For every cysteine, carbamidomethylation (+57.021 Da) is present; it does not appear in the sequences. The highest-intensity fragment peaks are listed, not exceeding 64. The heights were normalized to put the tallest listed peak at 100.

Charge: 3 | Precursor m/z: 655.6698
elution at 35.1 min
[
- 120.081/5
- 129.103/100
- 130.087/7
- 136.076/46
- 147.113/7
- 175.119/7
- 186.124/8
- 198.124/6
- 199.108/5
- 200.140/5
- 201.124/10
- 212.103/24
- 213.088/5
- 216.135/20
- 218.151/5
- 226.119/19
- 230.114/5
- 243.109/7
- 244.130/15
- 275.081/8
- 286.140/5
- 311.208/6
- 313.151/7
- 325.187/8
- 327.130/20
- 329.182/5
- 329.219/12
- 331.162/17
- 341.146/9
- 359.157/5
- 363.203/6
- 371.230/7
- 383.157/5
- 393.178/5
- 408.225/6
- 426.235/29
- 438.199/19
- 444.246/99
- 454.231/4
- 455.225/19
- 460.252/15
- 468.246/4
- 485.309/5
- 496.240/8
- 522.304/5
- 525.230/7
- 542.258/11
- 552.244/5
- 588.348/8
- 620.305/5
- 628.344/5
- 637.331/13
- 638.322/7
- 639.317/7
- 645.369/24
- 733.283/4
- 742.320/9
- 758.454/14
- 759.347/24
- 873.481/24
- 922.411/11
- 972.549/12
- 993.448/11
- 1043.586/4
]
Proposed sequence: KLENCNYAVDLGKNQAK [firm]
Elemental formula: C83H137N25O28S | Calculated monoisotopic mass: 1963.9786 Da | Precursor mass error: +4.6 ppm | Intensity explained: 43% | Cleavages seen: 11 of 16 | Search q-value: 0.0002 | From protein: Plastin-2 (Lcp1, Q61233) | Neutral mass: 1963.988 Da | Order taken from the database: K1-E3, N4-N6, N14-Q15
Fragment annotation: 129.103 [y1-H2O]; 130.087 [y1-NH3]; 136.076 [Y immonium]; 147.113 [y1]; 200.140 [y2-H2O]; 201.124 [y2-NH3]; 218.151 [y2]; 286.140 [int(AVD)]; 329.182 [y3-NH3]; 371.230 [b3]; 460.252 [y4]; 468.246 [b4-NH3]; 588.348 [y5]; 628.344 [y6-NH3]; 645.369 [y6]; 742.320 [b6-NH3]; 758.454 [y7]; 759.347 [b6]; 873.481 [y8]; 922.411 [b7]; 972.549 [y9]; 993.448 [b8]; 1043.586 [y10]

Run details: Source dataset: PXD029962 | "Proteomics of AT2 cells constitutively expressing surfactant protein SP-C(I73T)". Origin (species): Mus musculus. AT2 cells isolated, proteins extracted by MPLEx, reduced, alkylated, trypsin digested, C18 desalted; nanoLC (70 cm C18) on Q Exactive HF-X, data-dependent HCD, label-free. Proteins were digested with trypsin. Spectra were acquired by HCD fragmentation.